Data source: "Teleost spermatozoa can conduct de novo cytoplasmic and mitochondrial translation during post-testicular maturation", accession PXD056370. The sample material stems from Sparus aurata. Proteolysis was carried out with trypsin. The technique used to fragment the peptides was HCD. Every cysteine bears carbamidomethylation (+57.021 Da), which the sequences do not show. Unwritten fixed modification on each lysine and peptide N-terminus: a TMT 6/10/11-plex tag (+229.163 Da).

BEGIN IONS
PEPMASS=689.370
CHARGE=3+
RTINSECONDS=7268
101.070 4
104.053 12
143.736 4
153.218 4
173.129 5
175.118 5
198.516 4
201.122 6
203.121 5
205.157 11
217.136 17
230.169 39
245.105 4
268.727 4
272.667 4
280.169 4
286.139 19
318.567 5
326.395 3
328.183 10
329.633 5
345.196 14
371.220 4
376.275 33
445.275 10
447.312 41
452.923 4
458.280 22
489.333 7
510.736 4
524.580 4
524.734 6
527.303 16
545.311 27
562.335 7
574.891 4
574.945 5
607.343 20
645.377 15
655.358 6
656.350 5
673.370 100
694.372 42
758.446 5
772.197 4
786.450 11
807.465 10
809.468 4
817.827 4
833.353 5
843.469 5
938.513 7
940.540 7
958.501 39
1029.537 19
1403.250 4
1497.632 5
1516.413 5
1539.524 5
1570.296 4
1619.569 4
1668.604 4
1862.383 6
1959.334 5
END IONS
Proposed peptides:
1. DLSQIGDAVMISCAK (confident)
PTMs: only the fixed ones
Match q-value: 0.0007
Source protein: DNA sliding clamp PCNA (PCNA, A0A0E3EKM2)
Protein positions: 150-164
Species: Sparus aurata
Matched peaks: Q immonium = 101.070 | M immonium = 104.053 | internal-LS-CO = 173.129 | internal-LS = 201.122 | cleaved tag = 230.169 | internal-IGD = 286.139 | b1 = 345.196 | y1 = 376.275 | y2 = 447.312 | b2 = 458.280 | b3-H2O = 527.303 | b3 = 545.311 | y3 = 607.343 | a4 = 645.377 | b4-H2O = 655.358 | b4-NH3 = 656.350 | b4 = 673.370 | y4 = 694.372 | b5 = 786.450 | y5 = 807.465 | b6 = 843.469 | b7 = 958.501 | b8 = 1029.537